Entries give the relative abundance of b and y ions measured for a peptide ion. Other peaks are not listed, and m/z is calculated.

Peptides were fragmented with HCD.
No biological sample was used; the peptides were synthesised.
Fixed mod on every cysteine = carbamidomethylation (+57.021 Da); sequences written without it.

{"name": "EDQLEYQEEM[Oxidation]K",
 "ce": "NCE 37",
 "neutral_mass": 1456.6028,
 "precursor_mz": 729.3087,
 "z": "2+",
 "data": [[147.113, 306, "y1+"], [245.077, 349, "b2+"], [294.148, 999, "y2+"], [373.135, 865, "b3+"], [423.191, 967, "y3+"], [486.219, 143, "b4+"], [552.233, 624, "y4+"], [680.292, 435, "y5+"], [843.355, 747, "y6+"], [972.398, 522, "y7+"], [1085.482, 221, "y8+"]]}

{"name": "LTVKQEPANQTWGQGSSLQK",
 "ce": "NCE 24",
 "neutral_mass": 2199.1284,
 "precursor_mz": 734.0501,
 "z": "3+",
 "data": [[147.113, 103, "y1+"], [215.139, 132, "b2+"], [275.171, 83, "y2+"], [314.207, 13, "b3+"], [350.205, 6, "b6++"], [374.203, 26, "y7++"], [388.255, 47, "y3+"], [398.732, 43, "b7++"], [402.714, 15, "y8++"], [434.250, 42, "b8++"], [442.302, 30, "b4+"], [475.287, 103, "y4+"], [491.272, 135, "b9++"], [495.754, 264, "y9++"], [546.278, 139, "y10++"], [555.301, 380, "b10++"], [562.320, 76, "y5+"], [570.361, 56, "b5+"], [605.825, 423, "b11++"], [610.307, 59, "y11++"], [619.341, 364, "y6+"], [667.328, 81, "y12++"], [698.865, 73, "b12++"], [699.404, 363, "b6+"], [727.375, 48, "b13++"], [747.400, 152, "y7+"], [751.373, 178, "y14++"], [791.405, 38, "b14++"], [804.421, 999, "y8+"], [815.895, 9, "y15++"], [819.915, 17, "b15++"], [863.431, 16, "b16++"], [867.493, 179, "b8+"], [879.924, 10, "y16++"], [943.971, 37, "y17++"], [963.489, 11, "b18++"], [981.536, 126, "b9+"], [990.500, 591, "y9+"], [993.506, 76, "y18++"], [1027.519, 18, "b19++"], [1044.029, 20, "y19++"], [1091.548, 301, "y10+"], [1109.595, 72, "b10+"], [1210.643, 123, "b11+"], [1219.607, 39, "y11+"], [1333.650, 14, "y12+"], [1396.722, 8, "b12+"], [1453.743, 8, "b13+"]]}

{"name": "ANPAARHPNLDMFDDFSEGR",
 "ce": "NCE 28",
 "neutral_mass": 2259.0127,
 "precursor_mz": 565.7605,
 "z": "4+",
 "data": [[175.119, 41, "y1+"], [186.087, 93, "b2+"], [224.611, 42, "y4++"], [232.140, 218, "y2+"], [298.145, 58, "y5++"], [354.177, 13, "b4+"], [361.183, 273, "y3+"], [386.532, 8, "b11+++"], [430.212, 27, "b12+++"], [448.215, 999, "y4+"], [465.239, 31, "b9++"], [521.781, 57, "b10++"], [579.294, 702, "b11++"], [581.315, 35, "b6+"], [595.283, 304, "y5+"], [644.814, 610, "b12++"], [695.974, 9, "b19+++"], [710.310, 215, "y6+"], [718.349, 285, "b13++"], [775.862, 230, "b14++"], [825.337, 196, "y7+"], [833.376, 733, "b15++"], [906.910, 32, "b16++"], [1157.581, 10, "b11+"]]}